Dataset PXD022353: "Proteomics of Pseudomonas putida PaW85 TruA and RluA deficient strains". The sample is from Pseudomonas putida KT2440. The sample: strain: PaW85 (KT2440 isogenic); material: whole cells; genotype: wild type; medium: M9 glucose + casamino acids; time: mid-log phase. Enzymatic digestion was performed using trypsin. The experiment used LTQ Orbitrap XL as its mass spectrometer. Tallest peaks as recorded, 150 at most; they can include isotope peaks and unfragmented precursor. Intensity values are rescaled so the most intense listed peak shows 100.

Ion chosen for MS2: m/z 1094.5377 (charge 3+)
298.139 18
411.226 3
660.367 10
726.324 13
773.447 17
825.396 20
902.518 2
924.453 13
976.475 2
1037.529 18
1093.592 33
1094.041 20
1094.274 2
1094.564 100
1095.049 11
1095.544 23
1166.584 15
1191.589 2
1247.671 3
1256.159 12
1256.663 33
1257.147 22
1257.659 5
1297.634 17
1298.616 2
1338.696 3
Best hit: GKDVFIIQPTC(cam)APTNDNLMELVVM(ox)ADAFR
Reliability: 90%
PTMs: carbamidomethylation on C11 and oxidation on M24
Chemical formula: C143H229N37O45S3
Theoretical neutral mass: 3280.5930 Da
Matched intensity: 30%
Bond coverage: 9 of 28
From protein: Ribose-phosphate pyrophosphokinase (prs, Q88PX6)
Protein positions: 50-78
Taxon: Pseudomonas putida
Precursor neutral mass: 3280.591 Da
Order taken from the database: G1-I6, Q8-A12, P13-L18, M24-R29
Ions assigned:
660.367 → b6+
726.324 → y6+
773.447 → b7+
825.396 → y7+
924.453 → y8+
976.475 → y17++
1037.529 → y9+
1166.584 → y10+
1297.634 → y11+